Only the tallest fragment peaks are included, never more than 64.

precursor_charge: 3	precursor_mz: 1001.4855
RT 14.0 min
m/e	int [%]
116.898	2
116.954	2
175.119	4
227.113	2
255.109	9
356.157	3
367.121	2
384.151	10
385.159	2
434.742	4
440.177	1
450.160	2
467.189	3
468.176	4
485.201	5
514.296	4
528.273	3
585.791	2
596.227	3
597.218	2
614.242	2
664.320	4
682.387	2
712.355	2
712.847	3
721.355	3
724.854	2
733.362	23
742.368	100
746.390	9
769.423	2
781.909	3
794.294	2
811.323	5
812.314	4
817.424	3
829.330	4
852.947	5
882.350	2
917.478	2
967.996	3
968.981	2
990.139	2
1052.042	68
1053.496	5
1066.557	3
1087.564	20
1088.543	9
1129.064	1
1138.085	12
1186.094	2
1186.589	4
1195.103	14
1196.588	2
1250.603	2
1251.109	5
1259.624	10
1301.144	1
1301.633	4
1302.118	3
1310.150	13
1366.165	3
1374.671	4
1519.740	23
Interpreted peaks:
  175.119 y1
  227.113 a2
  255.109 b2
  356.157 a3
  367.121 b3-NH3
  384.151 b3
  434.742 y9++
  467.189 b4-H2O
  468.176 b4-NH3
  485.201 b4
  596.227 b5-H2O
  597.218 b5-NH3
  614.242 b5
  746.390 y15++
  781.909 y16++
  811.323 b7-H2O
  812.314 b7-NH3
  817.424 y17++
  829.330 b7
  852.947 y18++
  882.350 b8-H2O
  917.478 y19++
  967.996 y20++
  1052.042 y22++
  1087.564 y23++
  1129.064 y24-H2O++
  1138.085 y24++
  1186.094 y25-H2O++
  1186.589 y25-NH3++
  1195.103 y25++
  1251.109 y26-NH3++
  1259.624 y26++
  1301.144 y27-H2O++
  1301.633 y27-NH3++
  1310.150 y27++
  1366.165 y28-NH3++
  1374.671 y28++
First choice: (+26.02)-NNETENTAPATEAAAPAQAQQPATGGRGPR (85%)
Calculated mass: 3001.4238 Da; Mass error: +3.6 ppm; Matched intensity: 54%; Bonds covered: 15 of 29; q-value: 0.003; Observed mass: 3001.435 Da; Stretches of unproven order: N1-N2, P9-A10, P16-Q21, P22-P29

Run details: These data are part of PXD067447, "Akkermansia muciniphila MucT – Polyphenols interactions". Biological source: Akkermansia muciniphila ATCC BAA-835. The sample: strain: MucT (ATCC BAA-835); material: cells; medium: basal medium; treatment: vehicle control; time: 21 h. Enzymatic digestion was performed using trypsin. Acquired on Orbitrap Exploris 480 with HCD.